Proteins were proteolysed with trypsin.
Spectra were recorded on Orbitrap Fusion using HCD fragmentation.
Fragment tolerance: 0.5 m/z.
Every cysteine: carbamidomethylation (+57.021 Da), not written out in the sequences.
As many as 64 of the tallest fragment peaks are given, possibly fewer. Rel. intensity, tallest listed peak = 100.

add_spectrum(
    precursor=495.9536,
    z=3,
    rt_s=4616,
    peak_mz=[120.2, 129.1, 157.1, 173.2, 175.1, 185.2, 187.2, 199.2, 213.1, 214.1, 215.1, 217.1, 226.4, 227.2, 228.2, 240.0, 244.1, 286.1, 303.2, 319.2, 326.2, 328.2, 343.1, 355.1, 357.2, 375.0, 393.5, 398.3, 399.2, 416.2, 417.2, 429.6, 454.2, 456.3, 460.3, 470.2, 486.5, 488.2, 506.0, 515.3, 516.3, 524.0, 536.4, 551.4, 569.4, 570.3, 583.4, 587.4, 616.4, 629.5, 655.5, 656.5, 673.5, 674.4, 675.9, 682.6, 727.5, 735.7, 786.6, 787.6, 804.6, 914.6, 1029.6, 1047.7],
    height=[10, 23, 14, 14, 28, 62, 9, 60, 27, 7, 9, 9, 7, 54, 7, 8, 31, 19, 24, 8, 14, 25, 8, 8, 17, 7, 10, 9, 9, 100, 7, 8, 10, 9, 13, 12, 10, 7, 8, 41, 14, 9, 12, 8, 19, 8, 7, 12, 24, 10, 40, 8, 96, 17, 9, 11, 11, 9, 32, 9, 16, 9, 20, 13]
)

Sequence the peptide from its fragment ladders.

Charge 3+ and m/z 495.9536 put the neutral mass of the precursor at 1484.839 Da.

y ladder as read from the C-terminus, with water plus a proton (19.018) as the base:
y1 175.1: +156.1 = R
y2 303.2: +128.1 = K/Q
y3 416.2: +113.0 = L/I
y4 515.3: +99.1 = V
y5 616.4: +101.1 = T
y6 673.5: +57.1 = G
y? 1047.7: +374.2 = an unread stretch
What remains between the final y ion and the whole peptide (MH+)? 438.1 = an unread stretch

We read the b series from the N-terminus, starting from a proton (1.007):
b2 227.2: +226.2 = a gap consistent with E + P, or L/I + L/I
b3 326.2: +99.0 = V

Across the two ladders, b 326.2 to the complement of y 1047.7: 113.0 = L/I

Putting the steps together: (226.2 Da)VL(374.2 Da)GTVL(K/Q)R. This is not a full sequence. Each L may be isoleucine.

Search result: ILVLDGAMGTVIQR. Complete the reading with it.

226.2 = IL (calculated 226.168)
374.2 = DGAM (calculated 374.126)
The peptide's calculated mass is 1484.838 Da.

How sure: secure, 99%
Identified fragments: [(416.2, "y3"), (673.5, "y6"), (199.2, "a2"), (227.2, "b2"), (515.3, "y4"), (175.1, "y1"), (303.2, "y2"), (616.4, "y5"), (674.4, "y6 13C"), (516.3, "y4 13C"), (157.1, "y1-H2O"), (326.2, "b3"), (1047.7, "y10"), (486.5, "b10(2+)"), (399.2, "y3-NH3"), (398.3, "y3-H2O or b8-H2O(2+)"), (417.2, "y3 13C")]